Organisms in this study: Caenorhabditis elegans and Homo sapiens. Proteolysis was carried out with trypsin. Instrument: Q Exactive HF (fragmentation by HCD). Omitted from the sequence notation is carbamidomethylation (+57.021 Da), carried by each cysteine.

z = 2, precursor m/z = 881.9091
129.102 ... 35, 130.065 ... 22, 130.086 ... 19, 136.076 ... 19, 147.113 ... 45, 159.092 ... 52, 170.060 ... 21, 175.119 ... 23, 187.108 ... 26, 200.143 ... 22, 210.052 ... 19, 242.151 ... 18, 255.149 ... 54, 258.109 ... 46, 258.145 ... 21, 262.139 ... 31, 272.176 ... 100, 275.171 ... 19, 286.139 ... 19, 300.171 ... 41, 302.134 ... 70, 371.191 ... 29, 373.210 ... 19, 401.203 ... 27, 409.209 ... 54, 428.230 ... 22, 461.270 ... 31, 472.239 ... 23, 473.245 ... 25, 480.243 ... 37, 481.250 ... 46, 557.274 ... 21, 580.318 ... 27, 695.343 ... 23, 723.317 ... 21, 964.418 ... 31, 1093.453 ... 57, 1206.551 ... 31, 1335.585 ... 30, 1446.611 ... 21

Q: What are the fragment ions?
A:
- y1, 147.113
- y2, 275.171
- y4, 461.270
- y8, 964.418
- y9, 1093.453
- y10, 1206.551
- y11, 1335.585
- b2, 300.171
- b3, 428.230
- b4, 557.274
- y1-18, 129.102
- y1-17, 130.086
- y2-17, 258.145
- y12-17, 1446.611
- y12-18^2, 723.317
- a2, 272.176
- internal SV, 187.108
- internal LQ, 242.151
- internal QE, 258.109
- internal DSV, 302.134
- internal LQE, 371.191
- immonium W, 159.092

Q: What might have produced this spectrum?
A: WLQEIENNCDSVQK
Conf.: 99%

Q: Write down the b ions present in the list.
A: b2, b3 and b4.